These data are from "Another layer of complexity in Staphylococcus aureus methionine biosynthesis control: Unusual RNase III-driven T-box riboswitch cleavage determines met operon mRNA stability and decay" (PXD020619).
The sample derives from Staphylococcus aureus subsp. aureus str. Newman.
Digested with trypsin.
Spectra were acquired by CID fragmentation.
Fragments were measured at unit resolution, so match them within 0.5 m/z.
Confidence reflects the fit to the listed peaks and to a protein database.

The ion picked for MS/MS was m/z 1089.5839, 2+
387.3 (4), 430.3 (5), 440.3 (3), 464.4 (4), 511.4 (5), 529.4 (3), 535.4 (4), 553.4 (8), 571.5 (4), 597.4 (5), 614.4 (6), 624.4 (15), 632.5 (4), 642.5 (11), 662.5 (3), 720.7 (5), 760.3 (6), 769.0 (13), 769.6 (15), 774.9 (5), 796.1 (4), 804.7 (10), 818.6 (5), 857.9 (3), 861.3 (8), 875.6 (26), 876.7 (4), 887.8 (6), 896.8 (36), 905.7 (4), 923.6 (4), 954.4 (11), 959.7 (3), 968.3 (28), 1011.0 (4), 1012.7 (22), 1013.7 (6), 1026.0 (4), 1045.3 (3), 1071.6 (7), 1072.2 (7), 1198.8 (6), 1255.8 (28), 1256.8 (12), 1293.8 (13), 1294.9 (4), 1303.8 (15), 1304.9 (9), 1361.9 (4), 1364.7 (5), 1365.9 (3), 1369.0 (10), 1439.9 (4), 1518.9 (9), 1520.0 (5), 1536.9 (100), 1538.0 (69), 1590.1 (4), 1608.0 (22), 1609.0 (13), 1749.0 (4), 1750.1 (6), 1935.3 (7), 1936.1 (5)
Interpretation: TGIDALAPALGSVHGPYKGEPK, confident
Calculated mass: 2177.1481 Da | Share of listed intensity explained: 77% | Cleavages seen: 13 of 21 | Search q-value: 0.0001 | From protein: Fructose-bisphosphate aldolase (fba, P67477) | Location: 168-189
Identified fragments: b4 at 387.3 | b5-H2O at 440.3 | b6-H2O at 553.4 | b6 at 571.5 | a7 at 614.4 | b7-H2O at 624.4 | b7 at 642.5 | y15(2+) at 769.0 | y16(2+) at 804.7 | y7 at 818.6 | y17(2+) at 861.3 | y8 at 875.6 | y8 iso1 at 876.7 | y18(2+) at 896.8 | b10-H2O at 905.7 | b10 at 923.6 | y19(2+) at 954.4 | b20(2+) at 968.3 | y9 at 1012.7 | y9 iso1 at 1013.7 | y11 at 1198.8 | y12 at 1255.8 | y12 iso1 at 1256.8 | b14 at 1303.8 | b14 iso1 at 1304.9 | y13 at 1369.0 | y15-H2O at 1518.9 | y15 at 1536.9 | y15 iso1 at 1538.0 | y16-H2O at 1590.1 | y16 at 1608.0 | y16 iso1 at 1609.0 | b18 at 1749.0 | b18 iso1 at 1750.1